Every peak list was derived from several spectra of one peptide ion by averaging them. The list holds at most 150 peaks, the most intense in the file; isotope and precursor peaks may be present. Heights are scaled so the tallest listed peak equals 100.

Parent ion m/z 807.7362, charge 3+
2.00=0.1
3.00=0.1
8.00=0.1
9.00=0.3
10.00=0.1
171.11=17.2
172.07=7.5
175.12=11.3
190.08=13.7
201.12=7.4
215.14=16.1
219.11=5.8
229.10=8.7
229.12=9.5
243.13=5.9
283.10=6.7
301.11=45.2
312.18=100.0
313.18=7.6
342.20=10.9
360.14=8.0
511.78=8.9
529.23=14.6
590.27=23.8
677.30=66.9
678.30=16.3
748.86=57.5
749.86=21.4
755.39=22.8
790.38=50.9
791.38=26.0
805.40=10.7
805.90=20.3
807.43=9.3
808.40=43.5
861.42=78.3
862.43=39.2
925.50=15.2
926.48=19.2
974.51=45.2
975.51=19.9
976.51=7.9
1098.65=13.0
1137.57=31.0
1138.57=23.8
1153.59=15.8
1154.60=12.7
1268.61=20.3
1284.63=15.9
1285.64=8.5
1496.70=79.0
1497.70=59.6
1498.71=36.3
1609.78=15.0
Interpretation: AVN(deam)GQVEILPMMYLALSYDHR
Estimated confidence: confident
Modifications: deamidation on N3
Elemental formula: C108H169N27O32S2
Explained intensity: 85%
Cleavages seen: 12 of 20
Taxon: Escherichia coli
Residues whose order the peaks leave open: A1-V2, N3-I8, P10-M11, Y18-D19
Matched peaks:
b2+	171.11
y1+	175.12
internal LS	201.12
internal EI-CO	215.14
internal PM	229.10
internal VE	229.12
internal EI	243.13
internal N(deam)GQ	301.11
y2+	312.18
y2+ M+1	313.18
internal VEI	342.20
internal PMM	360.14
y4+	590.27
y5+	677.30
y5+ M+1	678.30
y12++	748.86
y6+	790.38
y6+ M+1	791.38
y13++	805.40
y13++ M+1	805.90
y7+	861.42
y7+ M+1	862.43
b9+	925.50
y8+	974.51
y8+ M+1	975.51
y8+ M+2	976.51
y9+	1137.57
y9+ M+1	1138.57
b11+	1153.59
b11+ M+1	1154.60
y10+	1268.61
b12+	1284.63
b12+ M+1	1285.64
y12+	1496.70
y12+ M+1	1497.70
y12+ M+2	1498.71
y13+	1609.78

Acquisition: The sample was taken from Escherichia coli. Fragmentation = HCD.